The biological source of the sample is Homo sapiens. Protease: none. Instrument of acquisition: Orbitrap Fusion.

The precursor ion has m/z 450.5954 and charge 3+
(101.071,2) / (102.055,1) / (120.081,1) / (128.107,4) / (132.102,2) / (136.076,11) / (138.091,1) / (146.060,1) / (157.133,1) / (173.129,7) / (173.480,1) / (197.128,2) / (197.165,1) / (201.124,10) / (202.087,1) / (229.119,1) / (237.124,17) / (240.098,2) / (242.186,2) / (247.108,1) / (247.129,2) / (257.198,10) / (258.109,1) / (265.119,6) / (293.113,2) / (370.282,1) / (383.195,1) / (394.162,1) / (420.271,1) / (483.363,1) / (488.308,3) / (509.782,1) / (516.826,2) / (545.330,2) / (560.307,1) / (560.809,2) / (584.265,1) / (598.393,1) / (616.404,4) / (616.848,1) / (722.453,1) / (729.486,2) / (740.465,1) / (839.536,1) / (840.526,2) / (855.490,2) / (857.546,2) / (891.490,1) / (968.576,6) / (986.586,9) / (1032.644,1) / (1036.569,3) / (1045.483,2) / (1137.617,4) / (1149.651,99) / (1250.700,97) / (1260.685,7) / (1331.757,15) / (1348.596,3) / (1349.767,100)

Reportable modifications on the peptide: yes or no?
Modifications to report: none.

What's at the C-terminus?
Leucine or isoleucine, written L/I.

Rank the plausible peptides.
VTYEQLKKLDL, probability 99%

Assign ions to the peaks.
y1 = 132.102; y2 = 247.129; y4 = 488.308; y5 = 616.404; y6 = 729.486; y7 = 857.546; y8 = 986.586; y9 = 1149.651; y10 = 1250.700; b2 = 201.124; y2-H2O = 229.119; y5-H2O = 598.393; y7-H2O = 839.536; y7-NH3 = 840.526; y7-H2O^2 = 420.271; y8-H2O = 968.576; y10-H2O^2 = 616.848; a2 = 173.129; parent = 1349.767; int TY-CO = 237.124; int EQ-H2O = 240.098; int LK = 242.186; int TY-H2O = 247.108; int KK = 257.198; int EQ = 258.109; int TY = 265.119; int YE = 293.113; int LKK = 370.282; int TYE = 394.162; int LKKL = 483.363; immonium Q = 101.071; immonium E = 102.055; immonium Y = 136.076

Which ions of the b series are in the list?
b2.

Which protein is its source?
Kidney mitochondrial carrier protein 1 (SLC25A30, Q5SVS4), residues 281 to 291.

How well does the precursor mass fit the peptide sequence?
Error in ppm: +3.1 (calculated m/z 450.5940).